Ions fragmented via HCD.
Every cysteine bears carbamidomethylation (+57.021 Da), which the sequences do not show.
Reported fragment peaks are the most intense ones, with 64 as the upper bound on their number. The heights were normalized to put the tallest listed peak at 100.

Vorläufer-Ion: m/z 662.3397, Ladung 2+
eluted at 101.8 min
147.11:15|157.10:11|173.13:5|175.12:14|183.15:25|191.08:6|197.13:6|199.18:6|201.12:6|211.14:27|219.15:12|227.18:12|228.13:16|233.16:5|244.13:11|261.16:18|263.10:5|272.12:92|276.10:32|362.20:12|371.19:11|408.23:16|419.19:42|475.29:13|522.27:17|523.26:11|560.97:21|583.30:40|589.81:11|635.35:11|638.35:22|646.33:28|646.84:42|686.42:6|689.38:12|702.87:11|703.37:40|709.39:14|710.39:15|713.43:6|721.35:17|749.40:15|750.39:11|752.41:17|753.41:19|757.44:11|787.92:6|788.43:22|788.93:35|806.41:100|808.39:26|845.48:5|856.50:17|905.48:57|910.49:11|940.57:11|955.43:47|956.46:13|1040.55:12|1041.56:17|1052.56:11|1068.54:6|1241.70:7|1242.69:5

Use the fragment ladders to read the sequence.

The precursor m/z of 662.3397 at charge 2+ translates to a neutral mass of 1322.665 Da.

y series | from C-terminus | start H2O + H+ (19.018):
y1 147.11: +128.09 = K
y2 261.16: +114.05 = N
y3 408.23: +147.07 = F
y4 522.27: +114.04 = N
y5 635.35: +113.08 = L/I
y6 749.40: +114.05 = N
y7 806.41: +57.01 = G
y8 905.48: +99.07 = V
y9 1052.56: +147.08 = F
Gap from the last y ion to MH+: 271.11 = perhaps D + R (order unknown)

Reading the b ions from the N-terminus, with a proton (1.007) as the start:
b2 272.12: +271.11 = perhaps D + R (order unknown)
b3 419.19: +147.07 = F

These singly charged ions give only part of the sequence: {271.11}FVGNLNFNK. Any L could be I.

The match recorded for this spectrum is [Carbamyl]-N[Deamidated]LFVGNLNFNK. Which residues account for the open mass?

The gap of 271.11 is [Carbamyl]-N[Deamidated]L, calculated 271.117.
Calculated mass 1322.662 Da; observed 1322.665 Da.

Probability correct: 99%
Fragment annotation: [(147.11, "y1"), (261.16, "y2"), (408.23, "y3"), (522.27, "y4"), (635.35, "y5"), (749.40, "y6"), (806.41, "y7"), (905.48, "y8"), (1052.56, "y9"), (272.12, "b2"), (419.19, "b3"), (244.13, "a2")]